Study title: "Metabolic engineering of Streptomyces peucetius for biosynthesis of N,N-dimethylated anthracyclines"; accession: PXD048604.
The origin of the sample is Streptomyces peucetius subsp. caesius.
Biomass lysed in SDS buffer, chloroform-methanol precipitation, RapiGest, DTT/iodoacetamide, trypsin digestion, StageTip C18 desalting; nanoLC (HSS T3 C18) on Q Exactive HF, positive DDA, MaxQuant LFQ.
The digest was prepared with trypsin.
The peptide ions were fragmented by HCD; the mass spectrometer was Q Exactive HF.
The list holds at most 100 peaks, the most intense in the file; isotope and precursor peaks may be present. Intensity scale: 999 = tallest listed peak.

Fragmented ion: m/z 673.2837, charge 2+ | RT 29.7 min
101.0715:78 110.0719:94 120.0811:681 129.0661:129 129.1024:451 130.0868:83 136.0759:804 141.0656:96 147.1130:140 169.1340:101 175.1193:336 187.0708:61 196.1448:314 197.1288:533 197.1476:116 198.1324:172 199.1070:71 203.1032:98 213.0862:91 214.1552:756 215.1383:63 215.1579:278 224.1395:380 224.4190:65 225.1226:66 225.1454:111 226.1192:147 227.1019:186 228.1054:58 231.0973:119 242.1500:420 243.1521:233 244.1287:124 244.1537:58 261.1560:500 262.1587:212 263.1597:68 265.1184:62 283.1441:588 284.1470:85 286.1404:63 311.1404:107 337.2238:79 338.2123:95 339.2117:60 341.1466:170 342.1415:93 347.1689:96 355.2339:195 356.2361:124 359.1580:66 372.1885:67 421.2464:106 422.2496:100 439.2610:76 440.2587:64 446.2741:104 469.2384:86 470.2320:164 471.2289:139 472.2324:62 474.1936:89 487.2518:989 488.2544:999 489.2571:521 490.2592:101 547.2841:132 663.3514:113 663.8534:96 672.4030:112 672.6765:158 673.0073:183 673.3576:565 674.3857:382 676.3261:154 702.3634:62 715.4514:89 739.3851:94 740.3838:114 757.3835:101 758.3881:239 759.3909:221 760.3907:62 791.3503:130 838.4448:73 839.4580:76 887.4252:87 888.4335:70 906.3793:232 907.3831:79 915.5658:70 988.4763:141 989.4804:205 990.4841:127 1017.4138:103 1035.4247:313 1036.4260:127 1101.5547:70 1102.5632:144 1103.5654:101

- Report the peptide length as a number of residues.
  11 residues.

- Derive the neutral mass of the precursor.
  Neutral mass = 2 × (m/z − 1.00728) = 1344.553 Da.

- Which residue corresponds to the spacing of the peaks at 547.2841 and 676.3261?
  Peak-to-peak difference 129.0420; matches glutamate (E), residue mass 129.0426.

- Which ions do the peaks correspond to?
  {"120.0811": "imm F", "136.0759": "imm Y", "175.1193": "y1", "283.1441": "a2", "284.1470": "a2 isotope", "286.1404": "internal IGD", "311.1404": "b2", "347.1689": "y3", "547.2841": "y5", "676.3261": "y6", "791.3503": "y7", "906.3793": "y8", "907.3831": "y8 isotope", "1017.4138": "y9-H2O", "1035.4247": "y9", "1036.4260": "y9 isotope"}

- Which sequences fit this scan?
  FYEDDESIGDR (99%)